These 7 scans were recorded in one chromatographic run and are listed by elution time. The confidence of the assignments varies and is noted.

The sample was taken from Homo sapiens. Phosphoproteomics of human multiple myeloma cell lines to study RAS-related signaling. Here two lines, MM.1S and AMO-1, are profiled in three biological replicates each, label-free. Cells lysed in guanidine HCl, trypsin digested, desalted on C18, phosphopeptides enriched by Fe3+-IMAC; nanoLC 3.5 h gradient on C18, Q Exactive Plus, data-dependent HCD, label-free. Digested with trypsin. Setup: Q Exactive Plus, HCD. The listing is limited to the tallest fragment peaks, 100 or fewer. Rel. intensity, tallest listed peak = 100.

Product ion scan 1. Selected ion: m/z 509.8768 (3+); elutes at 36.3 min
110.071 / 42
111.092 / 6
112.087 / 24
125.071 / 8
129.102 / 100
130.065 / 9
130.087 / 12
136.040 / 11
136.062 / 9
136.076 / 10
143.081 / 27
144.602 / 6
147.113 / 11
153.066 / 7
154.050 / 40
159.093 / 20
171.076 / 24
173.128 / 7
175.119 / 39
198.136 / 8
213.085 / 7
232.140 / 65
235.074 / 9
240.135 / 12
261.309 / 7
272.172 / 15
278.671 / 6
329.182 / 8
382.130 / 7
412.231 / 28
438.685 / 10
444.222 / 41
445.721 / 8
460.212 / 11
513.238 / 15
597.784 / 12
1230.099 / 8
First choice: SM(+15.99)WTEHKS(+79.97)PDGR at M+1, very likely
Elemental formula: C60H92N19O24PS
Share of listed intensity explained: 44%
Protein: Pre-mRNA-processing factor 40 homolog A (PRPF40A, O75400)
Location: 144-155
Order not fixed by the main ion series: S1-M2, W3-E5, H6-S8, P9-D10
Annotated peaks:
175.119 → y1
232.140 → y2
444.222 → y4
438.685 → y7²⁺
235.074 → b2
513.238 → y5-H3PO4
597.784 → y10-H3PO4²⁺
171.076 → b2-CH4SO
110.071 → imm(H)
112.087 → imm(R-NH3)
159.093 → imm(W)

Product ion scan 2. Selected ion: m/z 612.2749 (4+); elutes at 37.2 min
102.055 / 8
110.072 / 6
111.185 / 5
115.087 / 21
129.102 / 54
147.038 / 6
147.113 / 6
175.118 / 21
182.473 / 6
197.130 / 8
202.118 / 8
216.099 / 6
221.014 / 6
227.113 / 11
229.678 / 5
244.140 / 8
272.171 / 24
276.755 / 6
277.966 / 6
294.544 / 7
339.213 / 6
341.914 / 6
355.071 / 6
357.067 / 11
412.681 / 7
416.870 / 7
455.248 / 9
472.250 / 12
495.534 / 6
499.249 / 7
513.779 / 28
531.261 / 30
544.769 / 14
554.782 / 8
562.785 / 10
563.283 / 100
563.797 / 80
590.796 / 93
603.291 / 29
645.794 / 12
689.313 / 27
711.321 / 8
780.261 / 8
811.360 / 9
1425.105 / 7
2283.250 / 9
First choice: KSS(+79.97)PSKENESSDSEEEVSRPR at M+2, toss-up; else KSSPS(+79.97)KENESSDSEEEVSRPR at M+2, long shot; else KS(+79.97)SPSKENESSDSEEEVSRPR at M+2, long shot
Protein: Nipped-B-like protein (NIPBL, Q6KC79)
Location: 2481-2501
Annotated peaks (best match):
175.118 → y1
272.171 → y2
544.769 → y9²⁺
645.794 → y11²⁺
689.313 → y12²⁺
412.681 → b7²⁺
102.055 → imm(E)

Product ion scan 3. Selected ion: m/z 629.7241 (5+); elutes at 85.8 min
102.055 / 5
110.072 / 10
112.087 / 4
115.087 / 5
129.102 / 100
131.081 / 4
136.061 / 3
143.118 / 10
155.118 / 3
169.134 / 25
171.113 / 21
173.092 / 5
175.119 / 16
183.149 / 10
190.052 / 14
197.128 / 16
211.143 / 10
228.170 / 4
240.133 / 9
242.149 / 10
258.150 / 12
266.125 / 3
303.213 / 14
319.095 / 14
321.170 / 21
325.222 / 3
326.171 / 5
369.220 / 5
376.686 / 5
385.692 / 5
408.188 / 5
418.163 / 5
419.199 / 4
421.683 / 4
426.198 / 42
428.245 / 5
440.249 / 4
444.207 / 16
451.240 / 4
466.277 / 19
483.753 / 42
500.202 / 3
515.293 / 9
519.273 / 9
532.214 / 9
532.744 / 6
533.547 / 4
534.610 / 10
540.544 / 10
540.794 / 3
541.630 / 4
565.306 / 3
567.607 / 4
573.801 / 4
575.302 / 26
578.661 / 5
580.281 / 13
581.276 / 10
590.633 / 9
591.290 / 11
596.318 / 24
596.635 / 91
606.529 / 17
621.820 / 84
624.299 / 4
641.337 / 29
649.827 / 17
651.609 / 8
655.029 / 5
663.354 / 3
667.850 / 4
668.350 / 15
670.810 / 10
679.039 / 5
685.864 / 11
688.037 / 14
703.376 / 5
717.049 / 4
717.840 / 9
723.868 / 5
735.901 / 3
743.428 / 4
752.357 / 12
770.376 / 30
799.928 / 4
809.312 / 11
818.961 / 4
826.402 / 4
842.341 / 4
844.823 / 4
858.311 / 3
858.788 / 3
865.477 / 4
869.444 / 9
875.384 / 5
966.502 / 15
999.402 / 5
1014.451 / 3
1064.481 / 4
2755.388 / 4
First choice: EAKDPTQKPSPHPVKPLSAAPVEGS(+79.97)PDRK at M+1, likely; else EAKDPTQ(+0.98)KPSPHPVKPLSAAPVEGS(+79.97)PDRK, long shot
Protein: Rab11 family-interacting protein 5 (RAB11FIP5, Q9BXF6)
Location: 514-542
Annotated peaks (best match):
303.213 → y2
515.293 → y4
258.150 → y4²⁺
1064.481 → y9
532.744 → y9²⁺
752.357 → y14²⁺
444.207 → b4
770.376 → b7
385.692 → b7²⁺
129.102 → y1-H2O
641.337 → y6-H3PO4
321.170 → y6-H3PO4²⁺
869.444 → y8-H3PO4
966.502 → y9-H3PO4
483.753 → y9-H3PO4²⁺
519.273 → y10-H3PO4²⁺
703.376 → y14-H3PO4²⁺
865.477 → y17-H3PO4²⁺
426.198 → b4-H2O
624.299 → b6-H2O
376.686 → b7-H2O²⁺
649.827 → b12-H2O²⁺
102.055 → a1
173.092 → a2
240.133 → internal AAP
325.222 → internal PVK
326.171 → internal PVE
440.249 → internal PLSAA
110.072 → imm(H)
112.087 → imm(R-NH3)

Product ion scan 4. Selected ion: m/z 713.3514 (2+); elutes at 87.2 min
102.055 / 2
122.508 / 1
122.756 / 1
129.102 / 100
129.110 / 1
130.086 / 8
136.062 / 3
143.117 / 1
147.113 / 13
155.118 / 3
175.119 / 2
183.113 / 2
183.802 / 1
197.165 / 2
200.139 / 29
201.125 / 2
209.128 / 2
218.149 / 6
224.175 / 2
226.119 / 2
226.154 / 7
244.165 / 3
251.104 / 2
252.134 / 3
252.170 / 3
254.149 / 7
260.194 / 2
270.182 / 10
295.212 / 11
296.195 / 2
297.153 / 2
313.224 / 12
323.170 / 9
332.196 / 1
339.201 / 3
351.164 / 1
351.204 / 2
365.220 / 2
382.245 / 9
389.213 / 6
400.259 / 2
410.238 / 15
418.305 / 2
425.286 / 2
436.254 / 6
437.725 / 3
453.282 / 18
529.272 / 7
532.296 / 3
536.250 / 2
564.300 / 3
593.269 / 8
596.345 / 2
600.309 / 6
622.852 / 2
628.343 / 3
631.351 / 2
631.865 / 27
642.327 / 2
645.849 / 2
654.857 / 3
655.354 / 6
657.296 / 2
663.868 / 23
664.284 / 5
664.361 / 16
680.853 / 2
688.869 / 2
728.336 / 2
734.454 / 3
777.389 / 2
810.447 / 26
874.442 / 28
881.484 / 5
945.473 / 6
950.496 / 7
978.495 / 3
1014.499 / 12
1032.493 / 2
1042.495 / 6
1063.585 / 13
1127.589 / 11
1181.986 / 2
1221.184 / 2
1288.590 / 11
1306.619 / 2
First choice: AKLS(+79.97)APLAGM(+15.99)GNAK at M+1, near certain
Elemental formula: C57H102N17O21PS
Share of listed intensity explained: 62%
Protein: CLIP-associating protein 2 (CLASP2, O75122)
Location: 427-440
Order not fixed by the main ion series: A1-K2, L7-A8
Annotated peaks:
147.113 → y1
218.149 → y2
332.196 → y3
389.213 → y4
536.250 → y5
593.269 → y6
777.389 → y8
874.442 → y9
437.725 → y9²⁺
945.473 → y10
200.139 → b2
313.224 → b3
129.102 → y1-H2O
130.086 → y1-NH3
201.125 → y2-NH3
529.272 → y6-CH4SO
600.309 → y7-CH4SO
810.447 → y9-CH4SO
881.484 → y10-CH4SO
1014.499 → y11-H3PO4
1127.589 → y12-H3PO4
564.300 → y12-H3PO4²⁺
628.343 → y13-H3PO4²⁺
183.113 → b2-NH3
295.212 → b3-H2O
296.195 → b3-NH3
382.245 → b4-H3PO4
453.282 → b5-H3PO4
734.454 → b8-H3PO4
663.868 → parent-H3PO4²⁺
680.853 → parent-CH4SO²⁺
339.201 → internal PLAG

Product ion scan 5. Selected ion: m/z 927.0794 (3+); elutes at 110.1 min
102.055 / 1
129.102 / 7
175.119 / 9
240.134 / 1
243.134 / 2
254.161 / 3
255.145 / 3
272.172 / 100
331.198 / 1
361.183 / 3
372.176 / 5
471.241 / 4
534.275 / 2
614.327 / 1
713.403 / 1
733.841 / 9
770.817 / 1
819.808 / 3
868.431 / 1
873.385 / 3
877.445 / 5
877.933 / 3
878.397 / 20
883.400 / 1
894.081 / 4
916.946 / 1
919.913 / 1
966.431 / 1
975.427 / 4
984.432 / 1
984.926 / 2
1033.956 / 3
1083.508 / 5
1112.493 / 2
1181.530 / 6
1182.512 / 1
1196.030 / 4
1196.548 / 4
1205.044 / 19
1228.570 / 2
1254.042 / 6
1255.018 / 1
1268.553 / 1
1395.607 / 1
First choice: SESGTDLREHSPSES(+79.97)EKEVVGADPR at M+1, toss-up; else SESGTDLREHS(+79.97)PSESEKEVVGADPR at M+1, long shot; else SESGTDLREHSPS(+79.97)ESEKEVVGADPR at M+1, long shot
Protein: Transcriptional repressor NF-X1 (NFX1, Q12986)
Location: 140-164
Annotated peaks (best match):
175.119 → y1
272.172 → y2
614.327 → y6
713.403 → y7
1395.607 → y12
975.427 → b9
1112.493 → b10
1254.042 → b23²⁺
254.161 → y2-H2O
255.145 → y2-NH3
1181.530 → b11-H2O
1182.512 → b11-NH3
919.913 → b17-H3PO4²⁺
984.432 → b18-H3PO4²⁺
1033.956 → b19-H3PO4²⁺
1083.508 → b20-H3PO4²⁺
1205.044 → b23-H3PO4²⁺
894.081 → parent-H3PO4³⁺
102.055 → imm(E)
984.926 → b18-H3PO4²⁺ isotope

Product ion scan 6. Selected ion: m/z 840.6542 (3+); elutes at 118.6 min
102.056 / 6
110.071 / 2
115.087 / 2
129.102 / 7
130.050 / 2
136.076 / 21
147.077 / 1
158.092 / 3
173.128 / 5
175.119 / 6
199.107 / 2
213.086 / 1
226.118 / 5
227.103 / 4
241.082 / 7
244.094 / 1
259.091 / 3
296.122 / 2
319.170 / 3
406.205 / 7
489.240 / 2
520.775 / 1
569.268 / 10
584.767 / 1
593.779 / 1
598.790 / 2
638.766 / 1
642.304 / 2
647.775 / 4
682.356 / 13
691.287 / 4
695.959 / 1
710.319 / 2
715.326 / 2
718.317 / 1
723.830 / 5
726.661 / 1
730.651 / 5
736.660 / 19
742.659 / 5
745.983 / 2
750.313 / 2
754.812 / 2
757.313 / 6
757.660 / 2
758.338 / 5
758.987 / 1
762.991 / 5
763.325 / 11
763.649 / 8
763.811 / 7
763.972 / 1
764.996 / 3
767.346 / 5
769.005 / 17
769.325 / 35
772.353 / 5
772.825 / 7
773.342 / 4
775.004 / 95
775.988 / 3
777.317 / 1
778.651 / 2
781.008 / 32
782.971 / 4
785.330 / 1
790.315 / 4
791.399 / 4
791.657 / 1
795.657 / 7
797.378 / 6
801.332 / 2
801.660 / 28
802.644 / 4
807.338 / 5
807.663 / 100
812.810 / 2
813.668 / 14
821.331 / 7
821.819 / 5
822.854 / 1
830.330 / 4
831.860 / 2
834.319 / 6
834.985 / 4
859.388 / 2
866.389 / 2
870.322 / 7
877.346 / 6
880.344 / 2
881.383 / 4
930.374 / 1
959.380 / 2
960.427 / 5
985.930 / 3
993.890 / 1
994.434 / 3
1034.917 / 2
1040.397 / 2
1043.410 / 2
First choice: DGYGGS(+79.97)RDSYSSSRS(+79.97)DLYSSGR at M+1, toss-up; else DGYGGS(+79.97)RDSYSS(+79.97)SRSDLYSSGR at M+1, long shot; else DGYGGS(+79.97)RDSYSSS(+79.97)RSDLYSSGR at M+1, long shot; else DGYGGSRDS(+79.97)YSSSRS(+79.97)DLYSSGR at M+1, long shot
Protein: RNA-binding motif protein, X chromosome (RBMX, P38159)
Location: 318-339
Annotated peaks (best match):
175.119 → y1
319.170 → y3
406.205 → y4
569.268 → y5
682.356 → y6
797.378 → y7
647.775 → y11²⁺
691.287 → y12²⁺
772.825 → y13²⁺
782.971 → y20³⁺
158.092 → y1-NH3
598.790 → y11-H3PO4²⁺
638.766 → y11-H2O²⁺
642.304 → y12-H3PO4²⁺
723.830 → y13-H3PO4²⁺
763.811 → y13-H2O²⁺
767.346 → y14-H3PO4²⁺
807.338 → y14-H2O²⁺
790.315 → b8-H3PO4
877.346 → b9-H3PO4
1040.397 → b10-H3PO4
812.810 → b15-H3PO4²⁺
870.322 → b16-H3PO4²⁺
807.663 → parent-H3PO4³⁺
834.319 → parent-H2O³⁺
136.076 → imm(Y)

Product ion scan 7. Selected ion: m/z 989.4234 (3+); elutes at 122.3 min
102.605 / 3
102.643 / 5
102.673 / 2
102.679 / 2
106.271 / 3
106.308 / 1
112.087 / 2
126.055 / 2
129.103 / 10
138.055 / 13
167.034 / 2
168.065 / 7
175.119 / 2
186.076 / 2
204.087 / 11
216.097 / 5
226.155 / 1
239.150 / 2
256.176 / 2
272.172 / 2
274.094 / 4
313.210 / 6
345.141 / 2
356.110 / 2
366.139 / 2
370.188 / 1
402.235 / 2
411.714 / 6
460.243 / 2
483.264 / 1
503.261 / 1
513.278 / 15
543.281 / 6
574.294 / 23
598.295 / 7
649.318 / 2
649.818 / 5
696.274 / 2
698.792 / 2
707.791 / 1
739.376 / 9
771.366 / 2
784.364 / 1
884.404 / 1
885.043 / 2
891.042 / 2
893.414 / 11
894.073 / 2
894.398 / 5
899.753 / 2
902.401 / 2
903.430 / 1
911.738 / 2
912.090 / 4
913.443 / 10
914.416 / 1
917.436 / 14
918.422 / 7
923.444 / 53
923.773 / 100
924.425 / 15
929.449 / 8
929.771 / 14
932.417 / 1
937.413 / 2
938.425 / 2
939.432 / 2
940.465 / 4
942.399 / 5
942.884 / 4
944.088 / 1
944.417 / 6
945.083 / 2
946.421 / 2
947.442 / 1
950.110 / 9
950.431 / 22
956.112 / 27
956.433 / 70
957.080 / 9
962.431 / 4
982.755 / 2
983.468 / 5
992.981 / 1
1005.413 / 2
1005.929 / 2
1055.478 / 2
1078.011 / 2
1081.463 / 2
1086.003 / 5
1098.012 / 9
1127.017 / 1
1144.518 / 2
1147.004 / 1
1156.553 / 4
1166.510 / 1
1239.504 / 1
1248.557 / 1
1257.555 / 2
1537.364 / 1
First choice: VRAS(+79.97)SDGEGTMSRPASVDGSPVS(+79.97)PSTNR at M+2, toss-up; else VRASS(+79.97)DGEGTMSRPASVDGSPVS(+79.97)PSTNR at M+2, long shot
Protein: Insulin receptor substrate 1 (IRS1, P35568)
Location: 326-353
Annotated peaks (best match):
175.119 → y1
574.294 → y5
937.413 → y8
1081.463 → y10
256.176 → b2
696.274 → b6
707.791 → b13²⁺
942.399 → b18²⁺
992.981 → y20-H3PO4²⁺
1086.003 → y22-H3PO4²⁺
239.150 → b2-NH3
483.264 → b5-H3PO4
598.295 → b6-H3PO4
784.364 → b8-H3PO4
698.792 → b13-H2O²⁺
893.414 → b18-H3PO4²⁺
1005.413 → b20-H2O²⁺
1147.004 → b23-H3PO4²⁺
982.755 → parent-H2O³⁺
112.087 → imm(R-NH3)
938.425 → y8 isotope
939.432 → y8 2nd isotope